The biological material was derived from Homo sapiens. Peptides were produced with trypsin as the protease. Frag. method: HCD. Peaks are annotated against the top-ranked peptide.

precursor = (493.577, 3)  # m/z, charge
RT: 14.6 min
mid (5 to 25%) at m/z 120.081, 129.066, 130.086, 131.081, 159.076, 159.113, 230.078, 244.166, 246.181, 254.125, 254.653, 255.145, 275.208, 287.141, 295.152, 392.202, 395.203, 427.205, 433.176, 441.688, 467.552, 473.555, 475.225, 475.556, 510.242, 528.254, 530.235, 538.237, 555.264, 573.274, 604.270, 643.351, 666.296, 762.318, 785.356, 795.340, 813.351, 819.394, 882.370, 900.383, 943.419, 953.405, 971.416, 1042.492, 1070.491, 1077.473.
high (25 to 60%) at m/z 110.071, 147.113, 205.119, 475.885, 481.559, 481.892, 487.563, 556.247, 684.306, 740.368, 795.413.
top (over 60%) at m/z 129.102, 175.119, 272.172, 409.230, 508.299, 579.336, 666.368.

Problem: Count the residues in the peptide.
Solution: Residues: 12.

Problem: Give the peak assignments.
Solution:
- 175.119: y1 +R
- 272.172: y2 +P
- 409.230: y3 +H
- 205.119: y3++
- 508.299: y4 +V
- 254.653: y4++
- 579.336: y5 +A
- 666.368: y6 +S
- 795.413: y7 +E
- 427.205: b3 +(+42.01)-NRN
- 556.247: b4 +E
- 684.306: b5 +Q
- 813.351: b6 +E
- 900.383: b7 +S
- 971.416: b8 +A
- 1070.491: b9 +V
- 255.145: y2-NH3
- 392.202: y3-NH3
- 295.152: b2-H2O
- 538.237: b4-H2O
- 666.296: b5-H2O
- 795.340: b6-H2O
- 882.370: b7-H2O
- 441.688: b7-H2O++
- 953.405: b8-H2O
- 129.066: a1
- 528.254: a4
- 785.356: a6
- 943.419: a8
- 1042.492: a9
- 131.081: internal-SA-CO
- 159.076: internal-SA
- 395.203: internal-SAVH
- 110.071: immonium H

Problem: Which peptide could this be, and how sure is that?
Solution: {"(+42.01)-NRNEQESAVHPR": "almost certain"}